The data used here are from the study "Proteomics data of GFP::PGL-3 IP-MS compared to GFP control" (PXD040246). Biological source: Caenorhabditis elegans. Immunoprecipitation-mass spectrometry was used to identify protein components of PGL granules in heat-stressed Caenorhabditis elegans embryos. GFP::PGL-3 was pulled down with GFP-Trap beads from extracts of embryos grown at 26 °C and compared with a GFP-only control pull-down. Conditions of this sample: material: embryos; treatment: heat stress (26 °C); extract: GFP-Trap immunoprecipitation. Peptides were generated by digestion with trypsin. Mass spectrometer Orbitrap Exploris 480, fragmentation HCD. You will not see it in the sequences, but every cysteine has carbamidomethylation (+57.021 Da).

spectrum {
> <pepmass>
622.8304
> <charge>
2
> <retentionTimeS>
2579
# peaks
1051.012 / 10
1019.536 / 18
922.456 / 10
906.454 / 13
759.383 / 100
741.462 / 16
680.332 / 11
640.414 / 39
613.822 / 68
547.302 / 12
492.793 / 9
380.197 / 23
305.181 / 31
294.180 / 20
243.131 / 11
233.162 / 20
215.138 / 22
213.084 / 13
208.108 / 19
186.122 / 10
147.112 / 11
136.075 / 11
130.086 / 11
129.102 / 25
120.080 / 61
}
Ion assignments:
| m/z | ion |
|---|---|
| 147.112 | y1 +K |
| 305.181 | y3 +TG |
| 547.302 | y5 +IE |
| 759.383 | y7 +PD |
| 380.197 | y7²⁺ |
| 906.454 | y8 +F |
| 1019.536 | y9 +L |
| 129.102 | y1-H2O |
| 130.086 | y1-NH3 |
| 186.122 | y2-H2O |
| 208.108 | b2-H2O |
| 680.332 | b6-H2O |
| 922.456 | b8-H2O |
| 613.822 | parent-H2O²⁺ |
| 213.084 | int PD |
| 215.138 | int IE-CO |
| 243.131 | int IE |
| 120.080 | imm F |
Plausible peptides:
1. QPLFPDIETGK 99%
Theoretical neutral mass: 1243.6449 Da | Error: +1.1 ppm | Matched intensity: 79% | Bonds covered: 6 of 10 | Protein: Bestrophin homolog 13 (best-13, O45435) | Measured neutral mass: 1243.646 Da